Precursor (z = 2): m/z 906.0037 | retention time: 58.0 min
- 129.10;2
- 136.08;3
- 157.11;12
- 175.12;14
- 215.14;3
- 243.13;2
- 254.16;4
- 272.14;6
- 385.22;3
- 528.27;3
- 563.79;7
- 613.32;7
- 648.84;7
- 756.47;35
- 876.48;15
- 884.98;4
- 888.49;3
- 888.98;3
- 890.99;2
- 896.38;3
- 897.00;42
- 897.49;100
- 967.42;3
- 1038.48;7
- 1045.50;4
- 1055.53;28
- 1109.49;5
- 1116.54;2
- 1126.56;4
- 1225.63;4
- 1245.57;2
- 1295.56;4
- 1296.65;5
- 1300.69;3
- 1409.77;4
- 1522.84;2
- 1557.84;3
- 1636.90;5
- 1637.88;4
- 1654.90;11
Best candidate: RPASVAMINDAVALINR (99%)
PTMs: none
Elemental formula: C77H135N25O23S
Calculated monoisotopic mass: 1809.9883 Da
Mass error: +2.5 ppm
Matched intensity: 82%
Backbone bonds with an ion: 10 of 16
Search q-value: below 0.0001
Species: Photorhabdus laumondii
Stretches of unproven order: A3-V5, A6-D10
Peak annotations:
y(1)-18: 157.11
y(1): 175.12
b(2): 254.16
y(2)-17: 272.14
y(3)-17: 385.22
b(10)^2+: 528.27
b(11)^2+: 563.79
b(12)^2+: 613.32
b(13)^2+: 648.84
y(7): 756.47
precursor-18^2+: 897.00
precursor-17^2+: 897.49
b(10): 1055.53
b(11): 1126.56
b(12): 1225.63
b(13): 1296.65
y(12): 1300.69
b(14): 1409.77
b(15): 1522.84
y(15): 1557.84
b(16): 1636.90
y(16)-17: 1637.88
y(16): 1654.90

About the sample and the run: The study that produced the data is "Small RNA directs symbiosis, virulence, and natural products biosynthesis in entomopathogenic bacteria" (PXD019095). Sample species: Photorhabdus laumondii. enzyme=trypsin. What were the spectra measured on? Q Exactive.